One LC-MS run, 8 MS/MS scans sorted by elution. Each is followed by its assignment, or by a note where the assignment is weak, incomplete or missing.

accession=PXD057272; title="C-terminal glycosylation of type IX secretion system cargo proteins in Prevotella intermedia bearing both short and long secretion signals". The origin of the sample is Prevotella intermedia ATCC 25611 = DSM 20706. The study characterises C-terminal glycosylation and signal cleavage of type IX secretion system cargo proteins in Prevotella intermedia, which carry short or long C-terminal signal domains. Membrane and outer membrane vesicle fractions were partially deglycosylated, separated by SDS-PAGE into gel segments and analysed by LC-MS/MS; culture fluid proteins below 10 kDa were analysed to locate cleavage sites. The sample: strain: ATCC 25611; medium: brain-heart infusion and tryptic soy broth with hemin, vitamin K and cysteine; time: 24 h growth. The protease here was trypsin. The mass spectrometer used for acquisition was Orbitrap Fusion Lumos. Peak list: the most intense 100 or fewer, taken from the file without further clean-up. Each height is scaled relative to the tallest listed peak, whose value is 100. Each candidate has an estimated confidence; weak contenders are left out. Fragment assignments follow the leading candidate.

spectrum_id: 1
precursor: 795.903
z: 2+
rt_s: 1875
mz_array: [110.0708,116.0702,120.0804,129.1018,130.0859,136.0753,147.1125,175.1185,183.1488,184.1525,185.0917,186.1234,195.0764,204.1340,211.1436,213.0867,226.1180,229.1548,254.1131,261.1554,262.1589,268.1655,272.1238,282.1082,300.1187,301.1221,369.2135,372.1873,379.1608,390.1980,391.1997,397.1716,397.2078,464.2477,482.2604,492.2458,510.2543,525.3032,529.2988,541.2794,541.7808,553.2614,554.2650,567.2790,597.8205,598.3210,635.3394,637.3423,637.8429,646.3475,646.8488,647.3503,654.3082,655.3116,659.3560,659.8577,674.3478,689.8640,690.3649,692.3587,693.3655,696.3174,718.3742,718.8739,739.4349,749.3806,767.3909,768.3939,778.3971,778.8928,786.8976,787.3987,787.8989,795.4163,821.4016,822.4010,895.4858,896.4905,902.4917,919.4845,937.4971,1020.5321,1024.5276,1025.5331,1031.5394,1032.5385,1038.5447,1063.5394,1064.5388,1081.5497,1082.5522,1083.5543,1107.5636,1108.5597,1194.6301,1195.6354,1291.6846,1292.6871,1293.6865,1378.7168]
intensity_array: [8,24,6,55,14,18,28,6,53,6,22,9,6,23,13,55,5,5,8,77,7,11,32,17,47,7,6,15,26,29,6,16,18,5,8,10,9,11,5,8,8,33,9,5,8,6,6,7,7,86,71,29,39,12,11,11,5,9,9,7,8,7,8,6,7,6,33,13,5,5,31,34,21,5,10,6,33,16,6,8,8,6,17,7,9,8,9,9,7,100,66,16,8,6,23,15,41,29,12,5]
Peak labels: y1-H2O 129.10 | y1-NH3 130.09 | Imm-Y 136.08 | y1 147.11 | int. PI-CO 183.15 | int. PI-CO 13C 184.15 | a2 185.09 | y2-H2O 186.12 | b2-H2O 195.08 | y2 204.13 | int. PI 211.14 | b2 213.09 | y3 261.16 | y3 13C 262.16 | int. PIG 268.17 | a3 272.12 | b3-H2O 282.11 | b3 300.12 | b3 13C 301.12 | y4-H2O 372.19 | b4-H2O 379.16 | y4 390.20 | y4 13C 391.20 | b4 397.17 | int. PIGE 397.21 | a5 482.26 | b5-H2O 492.25 | b5 510.25 | int. PIGEK 525.30 | y10 2+ 541.28 | y10 2+ 13C 541.78 | y5 553.26 | y5 13C 554.27 | b6 567.28 | y11 2+ 597.82 | y11 2+ 13C 598.32 | y12-H2O 2+ 637.34 | y12-H2O 2+ 13C 637.84 | y12 2+ 646.35 | y12 2+ 13C 646.85 | y12 2+ 13C2 647.35 | y6 654.31 | y6 13C 655.31 | y13 2+ 689.86 | y13 2+ 13C 690.36 | b7 696.32 | y14 2+ 718.37 | y14 2+ 13C 718.87 | y7-H2O 749.38 | y7 767.39 | y7 13C 768.39 | parent-H2O 2+ 786.90 | parent-H2O 2+ 13C 787.40 | parent-H2O 2+ 13C2 787.90 | y8 895.49 | y8 13C 896.49 | b9-H2O 919.48 | b9 937.50 | b10-H2O 1020.53 | y9 1024.53 | y9 13C 1025.53 | b10 1038.54 | y10-H2O 1063.54 | y10-H2O 13C 1064.54 | y10 1081.55 | y10 13C 1082.55 | y10 13C2 1083.55 | y11 1194.63 | y11 13C 1195.64 | y12 1291.68 | y12 13C 1292.69 | y12 13C2 1293.69 | y13 1378.72
Likeliest peptide: [Delta:H(2)C(2)]-EGSPIGEKLTYEGGK [probable, 90%]
Backbone bonds with an ion: 14 of 14; Precursor neutral mass: 1589.791 Da; Order not shown by the fragments: none

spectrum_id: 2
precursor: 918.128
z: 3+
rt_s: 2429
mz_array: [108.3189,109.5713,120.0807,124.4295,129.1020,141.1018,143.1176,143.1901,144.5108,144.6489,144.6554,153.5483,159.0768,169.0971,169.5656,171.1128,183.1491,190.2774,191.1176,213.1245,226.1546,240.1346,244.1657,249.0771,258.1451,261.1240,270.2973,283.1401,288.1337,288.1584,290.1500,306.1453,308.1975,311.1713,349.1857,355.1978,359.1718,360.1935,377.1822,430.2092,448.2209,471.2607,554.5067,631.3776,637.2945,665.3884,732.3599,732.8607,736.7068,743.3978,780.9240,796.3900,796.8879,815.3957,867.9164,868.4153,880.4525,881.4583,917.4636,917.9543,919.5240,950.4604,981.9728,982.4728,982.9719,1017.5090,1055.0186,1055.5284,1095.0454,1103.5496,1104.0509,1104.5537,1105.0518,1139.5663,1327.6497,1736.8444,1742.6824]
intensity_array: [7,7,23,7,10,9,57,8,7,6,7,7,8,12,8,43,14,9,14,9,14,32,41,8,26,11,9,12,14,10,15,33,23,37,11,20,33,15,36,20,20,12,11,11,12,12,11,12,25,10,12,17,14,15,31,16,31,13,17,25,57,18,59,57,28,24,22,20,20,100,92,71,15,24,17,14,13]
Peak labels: Imm-F 120.08 | y1-H2O 129.10 | a2 143.12 | b2 171.11 | y2-H2O 226.15 | b3-H2O 240.13 | y2 244.17 | b3 258.15 | int. SAF-H2O 288.13 | int. AFA 290.15 | int. SAF 306.15 | int. PPI 308.20 | b4-H2O 311.17 | y3-H2O 355.20 | int. SAFA 377.18 | int. PPIY 471.26 | y6 743.40 | y7 880.45 | y7 13C 881.46 | y8 1017.51 | y17 2+ 1055.02 | y17 2+ 13C 1055.53 | y18-NH3 2+ 1095.05 | y18 2+ 1103.55 | y18 2+ 13C 1104.05 | y18 2+ 13C2 1104.55 | y18 2+ 13C3 1105.05
Likeliest peptide: AVSAFAPPIYTQDFNLHHQE[Methyl]VEPK [outside chance, 35%]
Precursor neutral mass: 2751.362 Da

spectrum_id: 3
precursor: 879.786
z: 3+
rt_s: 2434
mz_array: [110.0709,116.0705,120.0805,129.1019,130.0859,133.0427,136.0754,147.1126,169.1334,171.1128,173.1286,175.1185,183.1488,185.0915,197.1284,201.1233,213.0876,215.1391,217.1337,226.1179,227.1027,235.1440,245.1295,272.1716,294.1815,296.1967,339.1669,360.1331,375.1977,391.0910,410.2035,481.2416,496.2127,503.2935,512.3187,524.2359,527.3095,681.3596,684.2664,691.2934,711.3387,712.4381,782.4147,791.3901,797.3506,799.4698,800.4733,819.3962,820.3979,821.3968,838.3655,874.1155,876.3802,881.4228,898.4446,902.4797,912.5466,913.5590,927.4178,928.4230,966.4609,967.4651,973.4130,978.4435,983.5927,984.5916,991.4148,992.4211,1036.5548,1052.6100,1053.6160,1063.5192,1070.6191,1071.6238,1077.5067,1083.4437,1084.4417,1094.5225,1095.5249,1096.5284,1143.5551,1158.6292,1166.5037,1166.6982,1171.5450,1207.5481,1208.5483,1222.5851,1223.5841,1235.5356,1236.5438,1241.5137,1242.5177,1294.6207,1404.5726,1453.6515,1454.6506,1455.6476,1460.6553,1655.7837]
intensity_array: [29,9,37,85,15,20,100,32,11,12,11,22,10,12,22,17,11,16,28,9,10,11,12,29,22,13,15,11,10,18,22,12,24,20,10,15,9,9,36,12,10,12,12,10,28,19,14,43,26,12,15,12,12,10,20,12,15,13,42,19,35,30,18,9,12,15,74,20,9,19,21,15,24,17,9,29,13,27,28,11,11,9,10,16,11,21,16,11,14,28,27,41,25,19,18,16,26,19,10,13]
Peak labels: Imm-F 120.08 | y1-H2O 129.10 | y1-NH3 130.09 | Imm-C(cam) 133.04 | y1 147.11 | int. C[Carbamidomethyl]AQ 360.13 | y7 2+ 410.20 | y4 503.29 | b5 512.32 | b7 712.44 | b8 799.47 | b8 13C 800.47 | y7 819.40 | y7 13C 820.40 | y7 13C2 821.40 | b9 912.55 | y8 966.46 | y8 13C 967.47 | b10 983.59 | b10 13C 984.59 | b11-H2O 1052.61 | b11-H2O 13C 1053.62 | b11 1070.62 | b11 13C 1071.62 | y9-NH3 1077.51 | y9 1094.52 | y9 13C 1095.52 | y9 13C2 1096.53 | y10 1222.59 | y10 13C 1223.58 | y12 1453.65 | y12 13C 1454.65 | y12 13C2 1455.65
Likeliest peptide: KGVNLSLSIASIC[Carbamidomethyl]AQQFSNDAERK as its M+1 isotope [probable, 90%]; else KGVNLSLSIASIC[Carbamidomethyl]AQ[Deamidated]QFSNDAERK [outside chance, 5%]
Backbone bonds with an ion: 13 of 23; Precursor neutral mass: 2636.336 Da (M+1 peak); Order not shown by the fragments: K1-L5, S6-L7, C13-A14, S18-D20, A21-R23

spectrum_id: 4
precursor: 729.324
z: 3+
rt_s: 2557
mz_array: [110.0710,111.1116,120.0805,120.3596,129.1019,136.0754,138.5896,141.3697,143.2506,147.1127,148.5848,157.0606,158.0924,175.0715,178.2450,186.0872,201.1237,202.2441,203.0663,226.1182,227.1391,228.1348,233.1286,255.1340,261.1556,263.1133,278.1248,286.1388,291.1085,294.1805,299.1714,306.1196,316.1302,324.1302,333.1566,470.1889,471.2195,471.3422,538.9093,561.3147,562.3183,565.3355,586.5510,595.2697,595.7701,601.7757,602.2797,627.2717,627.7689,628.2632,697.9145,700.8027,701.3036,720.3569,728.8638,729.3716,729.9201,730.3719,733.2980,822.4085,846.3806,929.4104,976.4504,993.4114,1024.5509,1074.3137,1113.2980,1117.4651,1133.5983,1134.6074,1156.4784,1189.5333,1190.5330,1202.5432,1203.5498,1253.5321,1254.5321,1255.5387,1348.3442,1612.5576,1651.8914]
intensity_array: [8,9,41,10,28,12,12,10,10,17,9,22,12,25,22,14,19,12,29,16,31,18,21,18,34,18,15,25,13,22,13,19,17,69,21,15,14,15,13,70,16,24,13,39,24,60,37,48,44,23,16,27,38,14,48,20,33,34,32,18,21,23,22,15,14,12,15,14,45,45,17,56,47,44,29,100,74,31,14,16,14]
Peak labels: Imm-H 110.07 | Imm-F 120.08 | y1-H2O 129.10 | Imm-Y 136.08 | y1 147.11 | a2 175.07 | b2 203.07 | y2 261.16 | int. DLG 286.14 | int. LNA 299.17 | int. NAF 333.16 | b5-H2O 470.19 | y10-CH4SO 2+ 595.27 | y10-CH4SO 2+ 13C 595.77 | y10 2+ 627.27 | y10 2+ 13C 627.77 | y11 2+ 700.80 | y11 2+ 13C 701.30 | y6 733.30 | y7 846.38 | y8-CH4SO 929.41 | y8 993.41 | y9 1156.48 | y10-CH4SO 1189.53 | y10-CH4SO 13C 1190.53 | y10 1253.53 | y10 13C 1254.53 | y10 13C2 1255.54
Likeliest peptide: SDLGDLNAFPYM[Oxidation]LHM[Dioxidation]GDNK [probable, 85%]
Backbone bonds with an ion: 9 of 18; Precursor neutral mass: 2184.950 Da; Order not shown by the fragments: S1-D2, L3-A8, H14-D17

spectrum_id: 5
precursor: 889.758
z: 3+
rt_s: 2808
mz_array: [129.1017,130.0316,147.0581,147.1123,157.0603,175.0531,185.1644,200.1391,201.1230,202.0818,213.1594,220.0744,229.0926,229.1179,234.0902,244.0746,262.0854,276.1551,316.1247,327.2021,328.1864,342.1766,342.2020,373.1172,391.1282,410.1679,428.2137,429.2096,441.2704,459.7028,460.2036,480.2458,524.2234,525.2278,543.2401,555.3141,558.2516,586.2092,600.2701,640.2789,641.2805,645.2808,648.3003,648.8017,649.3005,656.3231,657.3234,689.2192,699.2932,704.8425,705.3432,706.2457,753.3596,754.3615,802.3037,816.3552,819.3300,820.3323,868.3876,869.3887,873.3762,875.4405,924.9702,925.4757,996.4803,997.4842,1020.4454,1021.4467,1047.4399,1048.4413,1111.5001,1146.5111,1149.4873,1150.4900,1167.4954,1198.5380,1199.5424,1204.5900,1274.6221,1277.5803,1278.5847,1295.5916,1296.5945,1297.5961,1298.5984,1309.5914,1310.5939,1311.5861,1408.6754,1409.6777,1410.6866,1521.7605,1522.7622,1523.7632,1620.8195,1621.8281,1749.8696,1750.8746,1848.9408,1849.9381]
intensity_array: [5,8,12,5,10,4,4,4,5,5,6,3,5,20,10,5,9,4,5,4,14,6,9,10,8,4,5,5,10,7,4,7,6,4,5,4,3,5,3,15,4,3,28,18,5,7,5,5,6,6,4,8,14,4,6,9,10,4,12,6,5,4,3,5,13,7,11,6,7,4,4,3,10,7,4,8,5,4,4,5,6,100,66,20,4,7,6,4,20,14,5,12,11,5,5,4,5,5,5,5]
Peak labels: y1-H2O 129.10 | a1 147.06 | y1 147.11 | int. IV-CO 185.16 | int. VE-CO 201.12 | int. SN 202.08 | int. IV 213.16 | int. NN 229.09 | int. VE 229.12 | a2 234.09 | b2-H2O 244.07 | b2 262.09 | y2 276.16 | int. SNN 316.12 | int. NIV 327.20 | int. VEV 328.19 | int. NNI 342.18 | int. IVE 342.20 | b3-H2O 373.12 | b3 391.13 | int. PSDK 428.21 | int. SNNI 429.21 | int. IVEV 441.27 | y4 480.25 | int. PSDKD 543.24 | y5 640.28 | y5 13C 641.28 | y11 2+ 648.30 | y11 2+ 13C 648.80 | y11 2+ 13C2 649.30 | int. PSDKDL 656.32 | int. PSDKDL 13C 657.32 | b6-NH3 689.22 | y12 2+ 704.84 | y12 2+ 13C 705.34 | b6 706.25 | y6 753.36 | y6 13C 754.36 | b7-NH3 802.30 | b7 819.33 | b7 13C 820.33 | y7 868.39 | y7 13C 869.39 | y15 2+ 875.44 | y16 2+ 924.97 | y16 2+ 13C 925.48 | y8 996.48 | y8 13C 997.48 | b9 1047.44 | b9 13C 1048.44 | y9 1111.50 | b10 1146.51 | y10 1198.54 | y10 13C 1199.54 | y11-H2O 1277.58 | y11-H2O 13C 1278.58 | y11 1295.59 | y11 13C 1296.59 | y11 13C2 1297.60 | y11 13C3 1298.60 | y12 1408.68 | y12 13C 1409.68 | y12 13C2 1410.69 | y13 1521.76 | y13 13C 1522.76 | y13 13C2 1523.76 | y14 1620.82 | y14 13C 1621.83 | y15 1749.87 | y15 13C 1750.87 | y16 1848.94 | y16 13C 1849.94
Likeliest peptide: C[Propionamide]SESNNIVEVIIPSDKDLC[Carbamidomethyl]GFEK [favoured, 75%]
Precursor neutral mass: 2666.252 Da

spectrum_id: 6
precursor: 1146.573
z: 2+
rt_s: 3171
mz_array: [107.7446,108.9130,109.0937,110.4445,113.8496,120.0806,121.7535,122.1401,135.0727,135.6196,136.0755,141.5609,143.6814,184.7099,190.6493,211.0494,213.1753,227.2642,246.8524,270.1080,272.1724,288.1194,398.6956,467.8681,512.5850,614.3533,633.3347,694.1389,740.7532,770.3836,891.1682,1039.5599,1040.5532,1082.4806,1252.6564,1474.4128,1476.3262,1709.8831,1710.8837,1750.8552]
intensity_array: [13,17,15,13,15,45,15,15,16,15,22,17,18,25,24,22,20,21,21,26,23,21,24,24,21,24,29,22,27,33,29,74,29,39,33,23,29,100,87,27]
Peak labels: Imm-F 120.08 | Imm-Y 136.08 | b3-H2O 270.11 | y2 272.17 | b3 288.12 | y6 770.38 | y9 1039.56 | y11 1252.66 | y16 1709.88 | y16 13C 1710.88
Likeliest peptide: GTEFFPTSATNVGVISFYTPR as its M+1 isotope [probable, 90%]
Backbone bonds with an ion: 6 of 20; Precursor neutral mass: 2291.131 Da (M+1 peak); Order not shown by the fragments: G1-E3, P6-T10, N11-V12, G13-I15, S16-T19, P20-R21

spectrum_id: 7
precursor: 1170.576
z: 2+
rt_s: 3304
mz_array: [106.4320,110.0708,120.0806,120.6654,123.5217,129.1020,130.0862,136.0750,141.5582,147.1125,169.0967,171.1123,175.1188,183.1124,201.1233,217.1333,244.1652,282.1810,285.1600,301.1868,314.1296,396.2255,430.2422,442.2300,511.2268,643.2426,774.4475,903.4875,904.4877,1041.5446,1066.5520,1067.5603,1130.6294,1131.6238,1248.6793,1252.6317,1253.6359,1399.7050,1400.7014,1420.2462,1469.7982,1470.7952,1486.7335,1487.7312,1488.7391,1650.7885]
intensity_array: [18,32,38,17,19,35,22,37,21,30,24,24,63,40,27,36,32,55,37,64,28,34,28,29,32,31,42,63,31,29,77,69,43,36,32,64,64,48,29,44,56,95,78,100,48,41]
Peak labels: Imm-F 120.08 | Imm-Y 136.08 | y1 175.12 | b2-H2O 183.11 | b2 201.12 | b3-H2O 282.18 | y7 774.45 | y8 903.49 | y8 13C 904.49 | y9 1066.55 | y9 13C 1067.56 | y10 1252.63 | y10 13C 1253.64 | y11 1399.71 | y11 13C 1400.70 | y12 1486.73 | y12 13C 1487.73 | y12 13C2 1488.74
Likeliest peptide: VTVFAGNYSFWYESSQLALR as its M+2 isotope [uncertain, 45%]; else VTVFAGN[Deamidated]YSFWYESSQLALR as its M+1 isotope [uncertain, 45%]
Precursor neutral mass: 2339.137 Da (M+2 peak)

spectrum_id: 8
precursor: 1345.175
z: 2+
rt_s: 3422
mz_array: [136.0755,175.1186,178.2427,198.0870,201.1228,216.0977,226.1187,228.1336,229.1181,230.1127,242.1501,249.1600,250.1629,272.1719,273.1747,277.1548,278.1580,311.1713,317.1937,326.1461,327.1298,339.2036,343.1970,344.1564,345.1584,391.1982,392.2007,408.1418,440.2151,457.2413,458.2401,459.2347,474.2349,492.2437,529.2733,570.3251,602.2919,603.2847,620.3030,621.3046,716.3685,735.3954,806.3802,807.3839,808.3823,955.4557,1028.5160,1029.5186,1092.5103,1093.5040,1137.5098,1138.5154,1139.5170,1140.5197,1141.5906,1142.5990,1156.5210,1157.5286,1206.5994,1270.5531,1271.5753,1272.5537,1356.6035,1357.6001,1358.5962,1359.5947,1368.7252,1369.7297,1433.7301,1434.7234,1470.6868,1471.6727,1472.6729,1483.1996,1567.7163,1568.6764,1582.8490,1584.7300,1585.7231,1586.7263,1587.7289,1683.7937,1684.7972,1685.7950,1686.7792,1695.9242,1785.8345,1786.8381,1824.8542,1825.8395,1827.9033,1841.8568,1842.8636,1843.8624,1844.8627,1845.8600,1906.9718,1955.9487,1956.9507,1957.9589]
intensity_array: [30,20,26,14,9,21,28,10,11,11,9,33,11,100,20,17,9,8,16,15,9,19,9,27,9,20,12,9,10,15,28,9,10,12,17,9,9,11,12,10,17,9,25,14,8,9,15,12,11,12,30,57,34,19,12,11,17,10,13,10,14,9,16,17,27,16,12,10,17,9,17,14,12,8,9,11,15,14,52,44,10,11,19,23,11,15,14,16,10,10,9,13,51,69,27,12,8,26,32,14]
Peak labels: y1 175.12 | b2 201.12 | y3 317.19 | y7 806.38 | y7 13C 807.38 | y7 13C2 808.38 | y10 1093.50 | y11 1206.60 | y13 1433.73 | y13 13C 1434.72 | y17 1906.97
Likeliest peptide: SIEDPQLFLNVNILGTQ[Deamidated]NLM[Oxidation]DAAR [favoured, 65%]
Precursor neutral mass: 2688.335 Da